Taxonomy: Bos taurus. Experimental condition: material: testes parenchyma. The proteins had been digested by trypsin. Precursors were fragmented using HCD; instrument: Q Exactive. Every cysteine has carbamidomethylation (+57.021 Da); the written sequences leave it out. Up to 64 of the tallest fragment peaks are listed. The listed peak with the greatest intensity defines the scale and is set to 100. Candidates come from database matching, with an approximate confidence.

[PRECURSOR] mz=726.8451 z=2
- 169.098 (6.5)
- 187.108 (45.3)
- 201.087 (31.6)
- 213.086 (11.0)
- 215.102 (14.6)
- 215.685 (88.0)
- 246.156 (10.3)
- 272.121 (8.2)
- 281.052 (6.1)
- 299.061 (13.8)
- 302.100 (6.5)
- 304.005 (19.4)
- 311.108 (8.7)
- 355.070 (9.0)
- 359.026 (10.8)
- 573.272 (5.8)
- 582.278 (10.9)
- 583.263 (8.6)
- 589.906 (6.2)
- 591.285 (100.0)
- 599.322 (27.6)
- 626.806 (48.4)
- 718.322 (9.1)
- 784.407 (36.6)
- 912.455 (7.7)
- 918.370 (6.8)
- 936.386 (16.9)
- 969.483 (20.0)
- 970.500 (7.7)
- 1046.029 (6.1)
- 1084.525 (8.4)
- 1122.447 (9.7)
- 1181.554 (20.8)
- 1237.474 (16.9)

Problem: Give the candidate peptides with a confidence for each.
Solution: AEAPDGQGQGPQAAR (99%)

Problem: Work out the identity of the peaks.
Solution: int(AP) (169.098), b2 (201.087), int(PD) (213.086), y2 (246.156), b3 (272.121), y12-H2O^2 (582.278), y12^2 (591.285), y6 (599.322), y13^2 (626.806), p-NH3^2 (718.322), y8 (784.407), y9 (912.455), y10 (969.483), y11 (1084.525), y12 (1181.554)

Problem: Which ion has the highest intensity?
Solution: m/z 591.285 corresponds to y12^2, i.e. the last 12 residues (PDGQGQGPQAAR), charge 2+.

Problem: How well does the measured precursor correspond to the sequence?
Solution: We calculate m/z 726.8449, so the error is +0.2 ppm.